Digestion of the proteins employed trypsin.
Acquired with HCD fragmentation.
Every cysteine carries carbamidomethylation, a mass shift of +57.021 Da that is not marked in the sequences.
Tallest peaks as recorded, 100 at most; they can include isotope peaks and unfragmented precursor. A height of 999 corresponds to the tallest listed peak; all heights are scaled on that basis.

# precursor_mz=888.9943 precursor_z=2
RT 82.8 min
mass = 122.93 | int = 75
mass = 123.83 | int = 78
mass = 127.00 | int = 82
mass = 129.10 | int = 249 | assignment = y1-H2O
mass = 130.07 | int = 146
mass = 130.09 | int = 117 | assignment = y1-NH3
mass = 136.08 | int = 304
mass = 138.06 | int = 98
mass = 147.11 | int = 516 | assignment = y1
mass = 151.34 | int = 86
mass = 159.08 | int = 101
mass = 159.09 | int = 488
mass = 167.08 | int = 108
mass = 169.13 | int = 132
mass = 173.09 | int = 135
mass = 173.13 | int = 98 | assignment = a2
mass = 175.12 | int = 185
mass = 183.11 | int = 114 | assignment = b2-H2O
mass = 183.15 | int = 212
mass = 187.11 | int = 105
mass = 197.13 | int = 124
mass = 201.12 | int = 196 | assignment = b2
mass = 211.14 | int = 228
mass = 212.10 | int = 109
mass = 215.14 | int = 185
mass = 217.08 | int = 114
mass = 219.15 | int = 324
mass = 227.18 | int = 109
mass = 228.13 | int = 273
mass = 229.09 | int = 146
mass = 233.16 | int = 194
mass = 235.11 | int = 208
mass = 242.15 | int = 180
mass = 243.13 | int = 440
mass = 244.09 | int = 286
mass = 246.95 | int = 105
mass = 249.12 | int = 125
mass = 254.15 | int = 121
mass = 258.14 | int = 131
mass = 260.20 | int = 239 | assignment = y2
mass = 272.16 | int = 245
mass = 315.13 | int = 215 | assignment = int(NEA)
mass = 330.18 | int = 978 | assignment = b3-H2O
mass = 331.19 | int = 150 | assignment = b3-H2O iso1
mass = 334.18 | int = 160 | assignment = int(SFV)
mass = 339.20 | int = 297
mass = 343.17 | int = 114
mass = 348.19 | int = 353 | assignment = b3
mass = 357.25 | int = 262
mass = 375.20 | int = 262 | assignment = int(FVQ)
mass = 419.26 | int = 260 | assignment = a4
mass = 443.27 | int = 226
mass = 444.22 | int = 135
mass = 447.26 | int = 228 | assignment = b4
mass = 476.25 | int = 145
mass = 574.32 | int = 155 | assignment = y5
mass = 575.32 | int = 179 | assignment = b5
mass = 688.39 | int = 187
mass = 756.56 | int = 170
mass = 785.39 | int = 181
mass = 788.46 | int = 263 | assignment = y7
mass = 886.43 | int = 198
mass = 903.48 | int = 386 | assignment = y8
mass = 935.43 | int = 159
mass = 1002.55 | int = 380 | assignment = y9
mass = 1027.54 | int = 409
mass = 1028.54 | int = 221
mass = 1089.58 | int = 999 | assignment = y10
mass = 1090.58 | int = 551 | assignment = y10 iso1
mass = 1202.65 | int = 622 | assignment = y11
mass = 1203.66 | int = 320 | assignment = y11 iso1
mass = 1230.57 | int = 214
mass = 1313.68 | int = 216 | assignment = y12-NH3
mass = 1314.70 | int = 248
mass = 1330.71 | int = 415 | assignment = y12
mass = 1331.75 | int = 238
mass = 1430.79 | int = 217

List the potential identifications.
LSFVQLSVDTLNEAIK
Reliability: near certain
Close rivals: -

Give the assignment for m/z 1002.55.
mz=1002.55; ion=y9; description=the last 9 residues (VDTLNEAIK), charge 1+

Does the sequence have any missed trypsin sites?
No.

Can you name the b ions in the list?
b2, b3, b4 and b5.